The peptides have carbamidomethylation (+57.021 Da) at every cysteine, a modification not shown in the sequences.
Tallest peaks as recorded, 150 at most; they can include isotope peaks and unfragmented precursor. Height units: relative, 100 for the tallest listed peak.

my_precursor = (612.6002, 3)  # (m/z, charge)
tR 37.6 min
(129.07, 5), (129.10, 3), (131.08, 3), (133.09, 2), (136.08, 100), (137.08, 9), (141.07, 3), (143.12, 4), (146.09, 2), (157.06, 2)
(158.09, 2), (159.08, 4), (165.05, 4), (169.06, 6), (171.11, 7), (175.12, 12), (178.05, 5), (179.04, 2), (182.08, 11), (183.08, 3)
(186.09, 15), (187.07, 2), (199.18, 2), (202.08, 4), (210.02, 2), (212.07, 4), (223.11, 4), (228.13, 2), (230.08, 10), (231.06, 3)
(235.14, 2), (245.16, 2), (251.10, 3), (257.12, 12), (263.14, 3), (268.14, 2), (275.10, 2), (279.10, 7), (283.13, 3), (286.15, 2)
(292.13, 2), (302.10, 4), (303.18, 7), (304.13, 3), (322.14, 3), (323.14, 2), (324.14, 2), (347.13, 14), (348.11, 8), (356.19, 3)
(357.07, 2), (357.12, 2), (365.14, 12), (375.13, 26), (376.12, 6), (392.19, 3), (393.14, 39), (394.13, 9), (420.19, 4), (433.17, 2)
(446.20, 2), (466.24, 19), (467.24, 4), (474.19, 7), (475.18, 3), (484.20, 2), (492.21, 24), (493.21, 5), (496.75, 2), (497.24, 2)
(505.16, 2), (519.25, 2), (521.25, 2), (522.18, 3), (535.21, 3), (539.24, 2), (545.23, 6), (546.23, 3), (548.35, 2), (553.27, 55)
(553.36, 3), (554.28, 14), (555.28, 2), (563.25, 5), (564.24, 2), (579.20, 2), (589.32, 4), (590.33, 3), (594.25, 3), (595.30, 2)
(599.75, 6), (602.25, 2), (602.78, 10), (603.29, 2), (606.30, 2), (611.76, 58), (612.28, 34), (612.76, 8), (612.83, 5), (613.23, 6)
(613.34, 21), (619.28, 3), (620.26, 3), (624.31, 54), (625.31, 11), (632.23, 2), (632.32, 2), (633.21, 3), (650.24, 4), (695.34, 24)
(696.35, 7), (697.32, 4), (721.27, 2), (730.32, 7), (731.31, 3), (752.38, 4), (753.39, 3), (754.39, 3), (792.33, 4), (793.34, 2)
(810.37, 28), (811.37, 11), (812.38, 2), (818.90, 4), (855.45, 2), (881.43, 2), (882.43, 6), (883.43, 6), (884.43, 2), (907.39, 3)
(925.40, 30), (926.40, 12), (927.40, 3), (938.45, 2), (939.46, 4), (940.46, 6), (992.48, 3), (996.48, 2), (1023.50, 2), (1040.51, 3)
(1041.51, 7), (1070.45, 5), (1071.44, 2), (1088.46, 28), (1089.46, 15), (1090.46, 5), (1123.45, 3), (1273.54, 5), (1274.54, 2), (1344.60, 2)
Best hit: (fo)-NSYVAGQYDDAASYQR
ID confidence: 55%
Other candidates: NS(fo)YVAGQYDDAASYQR (35%)
Protein: Glucose-6-phosphate 1-dehydrogenase (G6PD, P11413)
Organism: Homo sapiens
Matched peaks (first sequence): AG internal 129.07, AS-CO internal 131.08, immonium Y 136.08, immonium Y isotope 137.08, AS-H2O internal 141.07, VA-CO internal 143.12, y1-NH3 158.09, AS internal 159.08, VA internal 171.11, y1 175.12, GQ internal 186.09, DA internal 187.07, a2 202.08, b2-H2O 212.07, SY-CO internal 223.11, VAG internal 228.13, b2 230.08, DD internal 231.06, YV-CO internal 235.14, SY internal 251.10, AGQ internal 257.12, YV internal 263.14, y4-H2O²⁺ 268.14, YD internal 279.10, y2-NH3 286.15, QY internal 292.13, DDA internal 302.10, y2 303.18, ASY-H2O internal 304.13, ASY internal 322.14, VAGQ internal 356.19, a3 365.14, b3-H2O 375.13, b3 393.14, AGQY internal 420.19, y3 466.24, y3 isotope 467.24, b4-H2O 474.19, b4-NH3 475.18, b4 492.21, b4 isotope 493.21, QYDD internal 522.18, b5-H2O 545.23, y4 553.27, y4 isotope 554.28, y4 2nd isotope 555.28, b5 563.25, y10-H2O²⁺ 599.75, b6-H2O 602.25, y5-H2O 606.30, b6 620.26, y5 624.31, y5 isotope 625.31, y6 695.34, y6 isotope 696.35, b7-H2O 730.32, y7 810.37, y7 isotope 811.37, y7 2nd isotope 812.38, y8-H2O 907.39, y8 925.40, y8 isotope 926.40, y9-H2O 1070.45, y9 1088.46, y9 isotope 1089.46, y9 2nd isotope 1090.46, y11 1273.54, y11 isotope 1274.54

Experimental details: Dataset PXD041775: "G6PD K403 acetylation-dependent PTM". The sample derives from Homo sapiens. Sample conditions: strain: HEK293T; material: immunoprecipitated Flag-tagged G6PD (gel band); extract: anti-Flag immunoprecipitation, in-gel tryptic digest. Proteolytic enzyme: trypsin. These are HCD spectra acquired on Q Exactive.